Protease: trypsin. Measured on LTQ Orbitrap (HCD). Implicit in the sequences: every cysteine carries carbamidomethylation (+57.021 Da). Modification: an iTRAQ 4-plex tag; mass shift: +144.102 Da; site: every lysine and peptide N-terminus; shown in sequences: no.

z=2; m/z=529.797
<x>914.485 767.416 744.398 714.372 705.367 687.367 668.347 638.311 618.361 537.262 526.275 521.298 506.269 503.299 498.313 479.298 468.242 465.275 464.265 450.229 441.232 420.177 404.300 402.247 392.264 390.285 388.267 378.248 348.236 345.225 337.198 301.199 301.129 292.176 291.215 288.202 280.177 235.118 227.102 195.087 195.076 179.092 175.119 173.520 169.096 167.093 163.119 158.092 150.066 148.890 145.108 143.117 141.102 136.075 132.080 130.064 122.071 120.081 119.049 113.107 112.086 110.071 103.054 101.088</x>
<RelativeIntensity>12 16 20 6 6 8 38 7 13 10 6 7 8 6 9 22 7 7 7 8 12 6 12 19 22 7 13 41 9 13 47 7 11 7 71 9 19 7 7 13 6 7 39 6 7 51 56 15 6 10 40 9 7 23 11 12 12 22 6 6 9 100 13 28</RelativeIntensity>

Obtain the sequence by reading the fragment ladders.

The neutral mass is 1057.579 Da for the 2+ precursor at m/z 529.797.

y series (read from the C-terminus; start 19.018, water plus a proton):
y1 175.119: +156.101 = R
y2 288.202: +113.083 = L/I
y3 345.225: +57.023 = G
y ion 668.347: +323.122 = perhaps H + W (order unknown)
y ion 767.416: +99.069 = V
From the final y ion to the whole peptide (MH+): 291.17 = F with the terminal +144.10

b ions in order from the N-terminus, measured from a proton (1.007):
b1 292.176: +291.169 = F with the terminal +144.10
b ion 714.372: +422.196 = a gap that this step does not resolve
Remaining mass between the last b ion and MH+ - H2O: 326.20 = a gap that this step does not resolve

These steps get as far as FV[323.122 Da]GLR, leaving the gaps open. Mass does not tell L from I, so L stands for either.

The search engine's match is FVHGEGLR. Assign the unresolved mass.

HGE accounts for the 323.122 gap (calc. 323.123).
Its calculated mass is 1057.579 Da, and the precursor gives 1057.579.

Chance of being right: 0.98
Explained peaks: 110.071 is imm H, 112.086 is imm R-NH3, 120.081 is imm F, 145.108 is cleaved tag, 158.092 is y1-NH3, 175.119 is y1, 288.202 is y2, 292.176 is b1, 345.225 is y3, 668.347 is y6, 714.372 is b5, 767.416 is y7